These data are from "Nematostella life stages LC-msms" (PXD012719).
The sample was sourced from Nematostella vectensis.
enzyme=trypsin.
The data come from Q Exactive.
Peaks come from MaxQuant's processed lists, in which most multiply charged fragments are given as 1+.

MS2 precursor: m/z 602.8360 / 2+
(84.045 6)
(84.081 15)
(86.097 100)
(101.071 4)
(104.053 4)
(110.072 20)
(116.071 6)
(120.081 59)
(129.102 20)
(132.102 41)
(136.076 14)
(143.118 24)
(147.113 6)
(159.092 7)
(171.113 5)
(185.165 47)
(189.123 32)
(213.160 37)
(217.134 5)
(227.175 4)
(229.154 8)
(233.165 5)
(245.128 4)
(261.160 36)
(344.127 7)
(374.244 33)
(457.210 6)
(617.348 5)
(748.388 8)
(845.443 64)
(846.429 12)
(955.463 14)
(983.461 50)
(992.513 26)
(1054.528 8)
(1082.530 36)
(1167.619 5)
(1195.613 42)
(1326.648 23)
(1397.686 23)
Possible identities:
1) LVFPMDILEK (0.99)
Modified residues: none
Chemical formula: C57H93N11O15S
Calculated mass: 1203.6573 Da
Precursor error: +0.1 ppm
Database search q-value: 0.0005
Source protein: Minor histocompatibility antigen H13 (NEMVEDRAFT_v1g228311, A7RM71)
Protein positions: 246-255
Organism: Nematostella vectensis
Fragment matches: 84.045 [imm(E-18)], 84.081 [imm(K-17)], 86.097 [imm(L/I)], 104.053 [imm(M)], 120.081 [imm(F)], 129.102 [y(1)-18], 147.113 [y(1)], 185.165 [a(2)], 213.160 [b(2)], 217.134 [int FP-28], 227.175 [int IL], 245.128 [int FP], 344.127 [int PMD], 457.210 [int PMDI], 617.348 [y(5)], 748.388 [y(6)], 845.443 [y(7)], 992.513 [y(8)]